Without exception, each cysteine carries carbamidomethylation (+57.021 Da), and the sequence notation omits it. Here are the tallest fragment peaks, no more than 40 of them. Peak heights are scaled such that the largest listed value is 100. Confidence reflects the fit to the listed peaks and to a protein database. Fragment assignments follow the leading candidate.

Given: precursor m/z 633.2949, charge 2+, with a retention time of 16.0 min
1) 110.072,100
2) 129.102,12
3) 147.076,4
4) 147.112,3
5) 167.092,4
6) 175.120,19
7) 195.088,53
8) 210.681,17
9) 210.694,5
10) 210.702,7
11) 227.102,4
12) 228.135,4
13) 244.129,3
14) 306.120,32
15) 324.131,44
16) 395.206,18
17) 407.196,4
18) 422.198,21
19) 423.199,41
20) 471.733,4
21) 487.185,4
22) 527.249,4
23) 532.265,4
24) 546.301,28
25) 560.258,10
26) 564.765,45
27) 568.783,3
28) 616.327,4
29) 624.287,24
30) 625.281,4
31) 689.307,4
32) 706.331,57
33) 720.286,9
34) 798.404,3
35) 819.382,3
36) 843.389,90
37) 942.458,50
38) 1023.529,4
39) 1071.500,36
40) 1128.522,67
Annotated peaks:
m/z 175.120: y1
m/z 546.301: y5
m/z 706.331: y6
m/z 843.389: y7
m/z 422.198: y7 2+
m/z 942.458: y8
m/z 471.733: y8 2+
m/z 1071.500: y9
m/z 1128.522: y10
m/z 564.765: y10 2+
m/z 195.088: b2
m/z 324.131: b3
m/z 423.199: b4
m/z 560.258: b5
m/z 720.286: b6
m/z 689.307: y6-NH3
m/z 527.249: y9-H2O 2+
m/z 306.120: b3-H2O
m/z 167.092: a2
m/z 395.206: a4
m/z 532.265: a5
m/z 624.287: prec-H2O 2+
m/z 110.072: Imm-H
Putative peptide: HGEVHCGTNVR (confidence 99%)
Modified residues: only the fixed ones
Formula: C50H80N20O17S
Calculated mass: 1264.5731 Da
Error: +1.7 ppm
Explained intensity: 90%
Bond coverage: 7 of 10
Taxon: Homo sapiens
Stretches of unproven order: G7-V10

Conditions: Sampled organism(s): Homo sapiens. The sample: material: stimulated saliva; extract: LysC and trypsin digest; method: nano-LC C18 reversed phase, Q Exactive HF, top12 DDA HCD. Digestion of the proteins employed trypsin. Fragmentation technique: HCD.